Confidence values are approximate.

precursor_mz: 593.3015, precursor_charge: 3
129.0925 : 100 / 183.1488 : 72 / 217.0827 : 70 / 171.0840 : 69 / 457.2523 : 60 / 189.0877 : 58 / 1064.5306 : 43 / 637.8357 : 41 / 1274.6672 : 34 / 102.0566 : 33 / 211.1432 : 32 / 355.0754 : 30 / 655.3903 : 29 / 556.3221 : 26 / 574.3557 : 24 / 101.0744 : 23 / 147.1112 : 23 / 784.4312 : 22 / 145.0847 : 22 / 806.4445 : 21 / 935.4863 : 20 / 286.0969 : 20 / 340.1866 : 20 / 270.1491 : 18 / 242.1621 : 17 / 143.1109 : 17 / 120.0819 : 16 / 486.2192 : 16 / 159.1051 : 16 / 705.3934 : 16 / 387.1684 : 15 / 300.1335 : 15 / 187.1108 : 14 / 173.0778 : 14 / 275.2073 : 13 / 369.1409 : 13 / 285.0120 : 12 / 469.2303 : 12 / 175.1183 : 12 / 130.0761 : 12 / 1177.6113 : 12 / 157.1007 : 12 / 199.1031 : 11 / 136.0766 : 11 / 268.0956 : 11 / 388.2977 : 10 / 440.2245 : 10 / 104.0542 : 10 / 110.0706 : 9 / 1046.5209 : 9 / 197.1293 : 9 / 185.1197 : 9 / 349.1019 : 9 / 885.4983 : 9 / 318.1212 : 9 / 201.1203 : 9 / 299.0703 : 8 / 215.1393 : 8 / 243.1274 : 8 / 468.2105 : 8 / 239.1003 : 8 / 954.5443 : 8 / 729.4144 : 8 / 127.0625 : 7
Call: TDTSVPIEETMGELKK - secure, 99%
Mods: none | Molecular formula: C75H128N18O29S | Theoretical neutral mass: 1776.8815 Da | Share of listed intensity explained: 33% | Cleavages seen: 10 of 15 | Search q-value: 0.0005 | Observed mass: 1776.883 Da | Order taken from the database: T1-D2, T3-V5, G12-L14
Fragment assignments: 217.0827 b2, 189.0877 a2, 1064.5306 y9, 637.8357 y11++, 1274.6672 y11, 574.3557 y5, 147.1112 y1, 806.4445 y7, 935.4863 y8, 340.1866 internal PIE, 486.2192 b5-H2O, 705.3934 y6, 275.2073 y2, 469.2303 internal PIEE, 1177.6113 y10, 104.0542 immonium M, 1046.5209 y9-H2O

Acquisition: The sample under study is from Solanum tuberosum. Lyophilized tuber tissue solubilized in ammonium bicarbonate/SDS, acetone precipitated, Lys-C and trypsin digested; nanoACQUITY BEH C18 nano-LC (5-35% acetonitrile, 180 min) coupled to Q Exactive, data-dependent MS/MS. Protease for the digest: trypsin. Note that the instrument was Q Exactive.